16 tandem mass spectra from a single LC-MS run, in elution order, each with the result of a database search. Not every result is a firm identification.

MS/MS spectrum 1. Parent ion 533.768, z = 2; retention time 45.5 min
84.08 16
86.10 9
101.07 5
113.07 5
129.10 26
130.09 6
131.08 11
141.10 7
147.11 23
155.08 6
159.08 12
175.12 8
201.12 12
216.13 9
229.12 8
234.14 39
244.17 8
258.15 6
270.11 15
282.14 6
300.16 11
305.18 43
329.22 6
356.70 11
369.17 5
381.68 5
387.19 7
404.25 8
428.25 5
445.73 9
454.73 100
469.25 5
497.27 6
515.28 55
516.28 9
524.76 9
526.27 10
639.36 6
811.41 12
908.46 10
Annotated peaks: 147.11 [y1], 469.25 [y4], 526.27 [y5], 639.36 [y6], 811.41 [y8], 908.46 [y9], 454.73 [y9++], 159.08 [b2], 129.10 [y1-H2O], 130.09 [y1-NH3], 445.73 [y9-H2O++], 131.08 [a2], 524.76 [p-H2O++], 270.11 [PGD internal], 84.08 [imm K-NH3], 86.10 [imm L/I]
Match: GTPGDLGAGH(+57.02)K
Reliability: fair

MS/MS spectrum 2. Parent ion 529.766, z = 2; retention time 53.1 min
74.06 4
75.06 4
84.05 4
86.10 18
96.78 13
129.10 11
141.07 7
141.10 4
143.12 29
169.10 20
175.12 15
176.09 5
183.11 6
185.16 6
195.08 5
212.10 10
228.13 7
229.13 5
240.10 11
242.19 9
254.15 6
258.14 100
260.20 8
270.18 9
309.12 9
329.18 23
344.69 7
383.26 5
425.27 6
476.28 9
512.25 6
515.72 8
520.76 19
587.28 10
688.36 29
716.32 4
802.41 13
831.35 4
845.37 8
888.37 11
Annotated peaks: 175.12 [y1], 476.28 [y4], 688.36 [y6], 344.69 [y6++], 802.41 [y7], 240.10 [b2-NH3], 229.13 [a2], 520.76 [p-H2O++], 74.06 [imm T], 84.05 [imm Q-NH3], 86.10 [imm L/I]
Match: (+57.02)-QANPDLTSR
Reliability: fair

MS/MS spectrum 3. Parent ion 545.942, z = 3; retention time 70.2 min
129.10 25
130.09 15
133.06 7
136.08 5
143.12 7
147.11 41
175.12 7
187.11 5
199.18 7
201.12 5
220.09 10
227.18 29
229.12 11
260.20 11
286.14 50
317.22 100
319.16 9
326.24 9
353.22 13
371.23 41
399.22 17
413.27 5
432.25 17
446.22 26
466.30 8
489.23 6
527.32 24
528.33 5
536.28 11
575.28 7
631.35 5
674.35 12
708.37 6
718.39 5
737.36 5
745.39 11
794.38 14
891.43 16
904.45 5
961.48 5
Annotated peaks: 147.11 [y1], 737.36 [y7], 794.38 [y8], 891.43 [y9], 446.22 [y9++], 575.28 [b4], 674.35 [b5], 745.39 [b6], 129.10 [y1-H2O], 130.09 [y1-NH3], 136.08 [imm Y]
Match: KPE(+57.02)YVAPGGNAYGQK
Reliability: speculative
Not ruled out: (+57.02)-KPEYVAPGGNAYGQK, speculative

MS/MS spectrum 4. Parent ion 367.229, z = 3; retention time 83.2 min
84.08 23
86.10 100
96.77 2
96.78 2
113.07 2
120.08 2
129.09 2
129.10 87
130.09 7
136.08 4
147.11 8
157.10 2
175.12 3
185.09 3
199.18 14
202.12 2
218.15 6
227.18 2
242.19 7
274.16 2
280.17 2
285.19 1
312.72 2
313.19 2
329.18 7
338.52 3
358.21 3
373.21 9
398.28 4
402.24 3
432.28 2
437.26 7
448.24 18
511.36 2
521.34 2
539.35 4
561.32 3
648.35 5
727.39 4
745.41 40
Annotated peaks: 147.11 [y1], 218.15 [y2], 448.24 [y4], 561.32 [y5], 648.35 [y6], 745.41 [y7], 373.21 [y7++], 437.26 [y8++], 227.18 [b2], 539.35 [b5], 129.10 [y1-H2O], 130.09 [y1-NH3], 329.18 [y3-H2O], 727.39 [y7-H2O], 521.34 [b5-H2O], 199.18 [a2], 511.36 [a5], 157.10 [PS-CO internal], 185.09 [PS internal], 242.19 [LK internal], 313.19 [KPS internal], 84.08 [imm K-NH3], 86.10 [imm L/I]
Match: LLKPSITT(+27.99)AK
Reliability: fair
Not ruled out: LLKPSIT(+27.99)TAK, speculative

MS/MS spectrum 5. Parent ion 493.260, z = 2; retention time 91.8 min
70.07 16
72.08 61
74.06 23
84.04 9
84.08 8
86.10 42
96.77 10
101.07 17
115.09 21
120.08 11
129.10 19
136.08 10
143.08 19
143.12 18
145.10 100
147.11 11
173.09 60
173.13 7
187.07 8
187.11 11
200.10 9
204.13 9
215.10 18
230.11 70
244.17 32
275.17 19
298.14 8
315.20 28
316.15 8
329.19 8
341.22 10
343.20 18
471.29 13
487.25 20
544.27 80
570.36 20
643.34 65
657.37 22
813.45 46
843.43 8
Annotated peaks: 147.11 [y1], 657.37 [y5], 329.19 [y5++], 843.43 [y7], 143.08 [b2], 200.10 [b3], 129.10 [y1-H2O], 115.09 [a2], 70.07 [imm P], 84.04 [imm E-H2O], 84.08 [imm K-NH3], 86.10 [imm L/I]
Match: AAGEPWINK
Reliability: tentative

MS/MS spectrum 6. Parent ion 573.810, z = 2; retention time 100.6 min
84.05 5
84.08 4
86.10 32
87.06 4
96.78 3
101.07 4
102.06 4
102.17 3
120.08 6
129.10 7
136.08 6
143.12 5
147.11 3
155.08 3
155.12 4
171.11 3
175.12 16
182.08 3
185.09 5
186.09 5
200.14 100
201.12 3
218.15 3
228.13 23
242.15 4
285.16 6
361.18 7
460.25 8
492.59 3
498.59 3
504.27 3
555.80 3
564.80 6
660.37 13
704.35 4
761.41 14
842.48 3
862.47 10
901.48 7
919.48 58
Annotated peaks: 175.12 [y1], 361.18 [y3], 460.25 [y4], 660.37 [y6], 761.41 [y7], 862.47 [y8], 919.48 [y9], 228.13 [b2], 285.16 [b3], 901.48 [y9-H2O], 87.06 [a1], 200.14 [a2], 564.80 [p-H2O++], 143.12 [LG-CO internal], 171.11 [LG internal], 201.12 [SL internal], 86.10 [imm L/I]
Match: (+57.02)-GLGTTSLVADR
Reliability: tentative

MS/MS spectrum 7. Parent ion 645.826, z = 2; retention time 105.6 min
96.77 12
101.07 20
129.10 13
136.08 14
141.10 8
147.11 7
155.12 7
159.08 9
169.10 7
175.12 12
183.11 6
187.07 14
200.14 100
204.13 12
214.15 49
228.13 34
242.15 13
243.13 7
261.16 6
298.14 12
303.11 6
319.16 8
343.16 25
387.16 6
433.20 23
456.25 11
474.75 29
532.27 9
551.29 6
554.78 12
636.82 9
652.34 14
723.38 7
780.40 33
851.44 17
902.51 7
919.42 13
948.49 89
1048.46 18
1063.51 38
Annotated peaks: 175.12 [y1], 551.29 [y5], 652.34 [y6], 723.38 [y7], 780.40 [y8], 851.44 [y9], 948.49 [y10], 474.75 [y10++], 1063.51 [y11], 532.27 [y11++], 228.13 [b2], 343.16 [b3], 200.14 [a2], 636.82 [p-H2O++], 141.10 [PA-CO internal], 159.08 [TG internal], 169.10 [PA internal], 136.08 [imm Y]
Match: (+57.02)-GLDPAGATGYGVR
Reliability: tentative

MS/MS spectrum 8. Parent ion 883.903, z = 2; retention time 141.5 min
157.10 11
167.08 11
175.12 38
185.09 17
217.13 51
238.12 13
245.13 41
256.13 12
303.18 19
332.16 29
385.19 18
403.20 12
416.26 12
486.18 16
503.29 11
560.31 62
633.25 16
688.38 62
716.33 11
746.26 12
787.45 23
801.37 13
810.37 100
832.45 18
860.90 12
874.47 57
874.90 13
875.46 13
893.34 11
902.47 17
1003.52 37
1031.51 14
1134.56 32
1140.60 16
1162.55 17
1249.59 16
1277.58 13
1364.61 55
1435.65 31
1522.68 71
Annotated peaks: 175.12 [y1], 303.18 [y2], 416.26 [y3], 503.29 [y4], 560.31 [y5], 688.38 [y6], 787.45 [y7], 874.47 [y8], 1003.52 [y9], 1134.56 [y10], 1249.59 [y11], 1364.61 [y12], 1435.65 [y13], 1522.68 [y14], 810.37 [y15++], 245.13 [b2], 332.16 [b3], 403.20 [b4], 633.25 [b6], 893.34 [b8], 801.37 [y15-H2O++], 385.19 [b4-H2O], 217.13 [a2], 874.90 [p-H2O++], 157.10 [PS-CO internal], 167.08 [PS-H2O internal], 185.09 [PS internal], 238.12 [PSA-H2O internal], 256.13 [PSA internal], 486.18 [PSAS(+27.99)D internal]
Match: FPSAS(+27.99)DMESVQGSIQR
Reliability: good

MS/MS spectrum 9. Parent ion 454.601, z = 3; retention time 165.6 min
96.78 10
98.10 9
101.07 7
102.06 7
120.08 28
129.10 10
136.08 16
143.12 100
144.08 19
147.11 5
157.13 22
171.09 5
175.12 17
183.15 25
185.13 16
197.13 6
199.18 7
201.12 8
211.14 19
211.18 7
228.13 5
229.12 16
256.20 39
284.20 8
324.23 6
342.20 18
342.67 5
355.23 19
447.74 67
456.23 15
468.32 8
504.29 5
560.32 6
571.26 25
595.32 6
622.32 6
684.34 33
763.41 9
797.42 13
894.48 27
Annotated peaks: 175.12 [y1], 456.23 [y4], 571.26 [y5], 684.34 [y6], 342.67 [y6++], 797.42 [y7], 894.48 [y8], 447.74 [y8++], 504.29 [y9++], 284.20 [b2], 355.23 [b3], 468.32 [b4], 143.12 [a1], 256.20 [a2], 157.13 [IA-CO internal], 183.15 [LP-CO internal], 185.13 [IA internal], 201.12 [LD-CO internal], 211.14 [LP internal], 229.12 [LD internal], 324.23 [LPL internal], 342.20 [LLD internal]
Match: (+57.02)-IIALPLLDSHGR
Reliability: fair

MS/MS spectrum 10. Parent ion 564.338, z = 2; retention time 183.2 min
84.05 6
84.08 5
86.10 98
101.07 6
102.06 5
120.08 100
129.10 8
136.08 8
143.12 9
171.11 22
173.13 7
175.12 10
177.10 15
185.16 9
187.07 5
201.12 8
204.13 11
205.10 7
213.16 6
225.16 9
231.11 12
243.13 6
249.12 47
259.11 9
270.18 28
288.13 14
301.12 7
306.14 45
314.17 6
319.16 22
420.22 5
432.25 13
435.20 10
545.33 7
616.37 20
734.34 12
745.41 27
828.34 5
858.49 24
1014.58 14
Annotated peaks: 319.16 [y2], 432.25 [y3], 545.33 [y4], 616.37 [y5], 745.41 [y6], 858.49 [y7], 1014.58 [y9], 171.11 [b2], 270.18 [b3], 129.10 [y1-H2O], 143.12 [a2], 185.16 [VL-CO internal], 213.16 [VL internal], 243.13 [LE internal], 314.17 [LEA internal], 84.05 [imm E-H2O], 84.08 [imm K-NH3], 86.10 [imm L/I], 102.06 [imm E]
Match: IGVLEALID(+57.02)K
Reliability: tentative
Not ruled out: IGVLEALIDK(+57.02), speculative

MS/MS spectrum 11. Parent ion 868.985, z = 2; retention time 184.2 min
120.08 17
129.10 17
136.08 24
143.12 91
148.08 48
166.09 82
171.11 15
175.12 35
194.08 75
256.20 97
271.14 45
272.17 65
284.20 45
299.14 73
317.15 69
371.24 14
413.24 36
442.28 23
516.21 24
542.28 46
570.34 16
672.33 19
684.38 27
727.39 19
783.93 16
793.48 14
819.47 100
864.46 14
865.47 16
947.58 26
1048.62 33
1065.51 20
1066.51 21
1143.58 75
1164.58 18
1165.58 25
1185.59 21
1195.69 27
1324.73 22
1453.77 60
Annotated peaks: 175.12 [y1], 819.47 [y7], 947.58 [y8], 1048.62 [y9], 1195.69 [y10], 1324.73 [y11], 1453.77 [y12], 727.39 [y12++], 783.93 [y13++], 171.11 [b1], 284.20 [b2], 413.24 [b3], 542.28 [b4], 143.12 [a1], 256.20 [a2], 120.08 [imm F]
Match: (+57.02)-IIEEFTKPLSLSFR
Reliability: good

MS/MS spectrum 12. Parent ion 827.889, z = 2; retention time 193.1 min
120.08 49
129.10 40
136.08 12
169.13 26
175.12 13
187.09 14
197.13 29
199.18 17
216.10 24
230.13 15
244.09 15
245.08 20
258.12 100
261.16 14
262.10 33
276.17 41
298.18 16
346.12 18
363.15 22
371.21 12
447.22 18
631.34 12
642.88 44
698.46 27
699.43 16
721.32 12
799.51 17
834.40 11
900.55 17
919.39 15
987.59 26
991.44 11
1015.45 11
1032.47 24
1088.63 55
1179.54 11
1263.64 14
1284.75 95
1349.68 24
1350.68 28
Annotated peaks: 262.10 [y2], 363.15 [y3], 244.09 [b3], 919.39 [b10], 1032.47 [b11], 1179.54 [b12], 245.08 [y2-NH3], 346.12 [y3-NH3], 1015.45 [b11-NH3], 216.10 [a3], 120.08 [imm F]
Match: AGDFNANSAAIFLTNE
Reliability: good

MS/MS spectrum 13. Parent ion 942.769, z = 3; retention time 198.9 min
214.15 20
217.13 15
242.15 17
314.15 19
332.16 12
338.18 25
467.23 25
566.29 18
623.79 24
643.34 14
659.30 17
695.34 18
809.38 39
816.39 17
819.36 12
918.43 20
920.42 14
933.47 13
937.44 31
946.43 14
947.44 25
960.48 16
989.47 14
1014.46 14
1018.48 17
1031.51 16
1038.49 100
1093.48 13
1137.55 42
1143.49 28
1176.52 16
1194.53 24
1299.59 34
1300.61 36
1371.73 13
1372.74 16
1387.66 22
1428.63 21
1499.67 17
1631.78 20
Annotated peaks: 338.18 [y2], 467.23 [y3], 566.29 [y4], 695.34 [y5], 809.38 [y6], 937.44 [y7], 1038.49 [y8], 1137.55 [y9], 1300.61 [y10], 1387.66 [y11], 1631.78 [y13], 816.39 [y13++], 1093.48 [b11], 1194.53 [b12], 920.42 [y7-NH3], 946.43 [b10-H2O], 1176.52 [b12-H2O], 332.16 [PFS internal], 947.44 [b10-H2O iso1]
Match: TAANSFDASVETPFSYVTQNEVEYR via the M+1 peak
Reliability: firm

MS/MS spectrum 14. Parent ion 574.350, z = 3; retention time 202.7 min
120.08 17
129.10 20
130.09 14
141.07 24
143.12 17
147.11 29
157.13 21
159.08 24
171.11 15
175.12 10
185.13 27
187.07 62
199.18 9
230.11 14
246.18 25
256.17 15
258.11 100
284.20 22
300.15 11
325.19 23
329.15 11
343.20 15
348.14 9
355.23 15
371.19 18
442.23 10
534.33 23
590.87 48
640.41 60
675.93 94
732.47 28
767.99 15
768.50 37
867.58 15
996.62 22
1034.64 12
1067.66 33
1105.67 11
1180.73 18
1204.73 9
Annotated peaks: 147.11 [y1], 246.18 [y2], 867.58 [y8], 996.62 [y9], 1067.66 [y10], 534.33 [y10++], 1180.73 [y11], 590.87 [y11++], 640.41 [y12++], 675.93 [y13++], 732.47 [y14++], 767.99 [y15++], 187.07 [b2], 258.11 [b3], 371.19 [b4], 442.23 [b5], 129.10 [y1-H2O], 130.09 [y1-NH3], 159.08 [a2], 230.11 [a3], 343.20 [a4], 143.12 [AV-CO internal], 157.13 [AL-CO internal], 171.11 [AV internal], 185.13 [AL internal], 256.17 [ALA internal], 284.20 [LAV internal], 300.15 [DAL internal], 355.23 [ALAV internal]
Match: ADALAVLAEVGRPLVVK
Reliability: firm

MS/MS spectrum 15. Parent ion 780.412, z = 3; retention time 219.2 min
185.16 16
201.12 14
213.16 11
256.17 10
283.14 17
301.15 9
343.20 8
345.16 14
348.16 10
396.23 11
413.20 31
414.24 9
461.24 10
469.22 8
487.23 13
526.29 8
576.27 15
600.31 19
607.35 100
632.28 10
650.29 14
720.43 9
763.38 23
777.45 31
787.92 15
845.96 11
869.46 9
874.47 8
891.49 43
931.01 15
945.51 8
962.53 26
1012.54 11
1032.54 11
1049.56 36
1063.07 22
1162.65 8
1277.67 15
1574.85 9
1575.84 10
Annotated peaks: 607.35 [y5], 720.43 [y6], 777.45 [y7], 891.49 [y8], 962.53 [y9], 1049.56 [y10], 1162.65 [y11], 1277.67 [y12], 1574.85 [y15], 787.92 [y15++], 869.46 [y16++], 256.17 [b3], 343.20 [b4], 600.31 [b6], 763.38 [b7], 874.47 [y8-NH3], 945.51 [y9-NH3], 1032.54 [y10-NH3], 396.23 [b5-H2O], 201.12 [IS internal], 345.16 [SAW internal], 348.16 [PSY internal], 413.20 [PTVD internal], 461.24 [YPTV internal], 526.29 [PTVDL internal], 1575.84 [y15 iso1]
Match: AAISAWYPTVDLSANGLPSYLK via the M+2 peak
Reliability: firm

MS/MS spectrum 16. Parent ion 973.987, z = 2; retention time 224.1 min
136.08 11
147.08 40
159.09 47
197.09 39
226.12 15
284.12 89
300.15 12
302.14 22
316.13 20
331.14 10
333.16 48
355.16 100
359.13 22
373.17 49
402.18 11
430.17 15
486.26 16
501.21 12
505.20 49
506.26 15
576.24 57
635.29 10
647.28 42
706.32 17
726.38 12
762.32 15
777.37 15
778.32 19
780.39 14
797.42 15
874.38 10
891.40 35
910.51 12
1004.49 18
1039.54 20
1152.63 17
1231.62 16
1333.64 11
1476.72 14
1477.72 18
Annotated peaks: 147.08 [y1], 333.16 [y2], 505.20 [y4], 576.24 [y5], 647.28 [y6], 300.15 [b3], 726.38 [b7], 797.42 [b8], 1039.54 [b10], 1152.63 [b11], 316.13 [y2-NH3], 780.39 [b8-NH3], 359.13 [N(+0.98)GW internal], 430.17 [AN(+0.98)GW internal], 159.09 [imm W]
Match: LGELNAQALELM(+15.99)AAN(+0.98)GWQ via the M+1 peak
Reliability: good

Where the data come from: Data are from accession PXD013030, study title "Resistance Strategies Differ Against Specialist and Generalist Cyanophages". The sample: organism: Synechococcus; treatment: cyanophage infection. The proteins underwent trypsin digestion. Recorded with HCD fragmentation (instrument: Q Exactive).